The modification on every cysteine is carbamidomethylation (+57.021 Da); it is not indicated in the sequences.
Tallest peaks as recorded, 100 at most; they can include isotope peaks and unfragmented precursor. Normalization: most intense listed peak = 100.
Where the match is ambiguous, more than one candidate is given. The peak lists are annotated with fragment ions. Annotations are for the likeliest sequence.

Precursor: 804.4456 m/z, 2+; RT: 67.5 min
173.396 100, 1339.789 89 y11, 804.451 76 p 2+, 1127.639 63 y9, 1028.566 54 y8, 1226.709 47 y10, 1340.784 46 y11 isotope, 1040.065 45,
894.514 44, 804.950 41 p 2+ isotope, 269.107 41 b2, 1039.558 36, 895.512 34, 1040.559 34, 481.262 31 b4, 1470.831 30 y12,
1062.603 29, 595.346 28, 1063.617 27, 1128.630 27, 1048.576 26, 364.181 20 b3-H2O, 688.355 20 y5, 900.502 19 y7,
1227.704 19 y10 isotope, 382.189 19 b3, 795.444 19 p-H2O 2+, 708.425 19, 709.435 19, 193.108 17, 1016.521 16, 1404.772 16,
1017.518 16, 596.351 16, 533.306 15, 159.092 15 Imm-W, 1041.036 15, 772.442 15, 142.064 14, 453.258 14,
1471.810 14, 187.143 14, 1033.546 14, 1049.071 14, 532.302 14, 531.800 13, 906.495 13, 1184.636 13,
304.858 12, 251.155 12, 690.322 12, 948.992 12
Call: HMLVVQVIAQQWR
Chance of being right: 99%
Other candidates: none close
Elemental formula: C73H118N22O17S
Calculated mass: 1606.8766 Da
Mass error: +0.0 ppm
Matched intensity: 45%
Source protein: cytochrome-c oxidase (ctaC2, A0A0D8FR91)
Position in protein: 150-162
Taxon: Ferrimicrobium acidiphilum
Observed mass: 1606.877 Da

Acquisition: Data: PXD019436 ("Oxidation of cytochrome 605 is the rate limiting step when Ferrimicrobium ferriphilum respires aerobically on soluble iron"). The material is from Ferrimicrobium acidiphilum DSM 19497. The peptides result from digestion with trypsin. The peptide ions were fragmented by HCD; the mass spectrometer was Orbitrap Fusion.